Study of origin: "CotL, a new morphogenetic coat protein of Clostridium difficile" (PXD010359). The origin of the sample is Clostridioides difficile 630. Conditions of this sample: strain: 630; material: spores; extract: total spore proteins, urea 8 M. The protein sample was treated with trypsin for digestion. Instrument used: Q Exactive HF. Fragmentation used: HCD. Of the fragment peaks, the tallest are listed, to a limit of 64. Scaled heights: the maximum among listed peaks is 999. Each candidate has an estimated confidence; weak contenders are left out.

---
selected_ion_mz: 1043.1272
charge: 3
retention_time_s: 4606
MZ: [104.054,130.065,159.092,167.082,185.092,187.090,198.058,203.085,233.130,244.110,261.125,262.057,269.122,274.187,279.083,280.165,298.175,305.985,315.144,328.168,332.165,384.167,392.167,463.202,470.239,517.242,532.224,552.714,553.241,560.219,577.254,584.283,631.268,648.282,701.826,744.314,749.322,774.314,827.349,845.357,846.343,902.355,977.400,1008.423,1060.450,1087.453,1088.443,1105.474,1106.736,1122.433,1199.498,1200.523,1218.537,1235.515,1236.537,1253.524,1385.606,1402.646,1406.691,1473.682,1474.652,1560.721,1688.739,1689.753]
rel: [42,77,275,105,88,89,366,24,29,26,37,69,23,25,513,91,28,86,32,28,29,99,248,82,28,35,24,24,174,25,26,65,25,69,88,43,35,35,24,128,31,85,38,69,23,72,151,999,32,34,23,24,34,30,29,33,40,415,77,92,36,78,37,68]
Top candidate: MM(ox)IANATGC(cam)SSIWGASAPSIPYTC(cam)NHEGK
Confidence: leaning
Runners-up: M(ox)MIANATGC(cam)SSIWGASAPSIPYTC(cam)NHEGK (doubtful)
The doubt is over which residue is modified.
Protein: Pyruvate:ferredoxin oxidoreductase (pfo, Q183B6) | Location: 835-863 | Organism: Clostridioides difficile
Fragment ions under the best match: 104.054 imm M, 159.092 imm W, 167.082 internal-PS-H2O, 185.092 internal-PS, 233.130 internal-M(ox)I-CO, 244.110 internal-WG, 261.125 internal-M(ox)I, 279.083 b2, 280.165 internal-PSI-H2O, 298.175 internal-PSI, 315.144 internal-WGA, 328.168 b3-CH4SO, 332.165 internal-M(ox)IA, 392.167 b3, 463.202 b4, 470.239 y4, 553.241 y9++, 560.219 b5-NH3, 577.254 b5, 584.283 y5, 631.268 b6-NH3, 648.282 b6, 701.826 y12++, 744.314 y6, 749.322 b7, 827.349 y7-H2O, 845.357 y7, 1008.423 y8, 1087.453 y9-H2O, 1088.443 y9-NH3, 1105.474 y9, 1122.433 b11-H2O, 1218.537 y10, 1235.515 b12-H2O, 1253.524 b12, 1385.606 y12-NH3, 1402.646 y12, 1473.682 y13, 1560.721 y14, 1688.739 y16, 1689.753 y16 isotope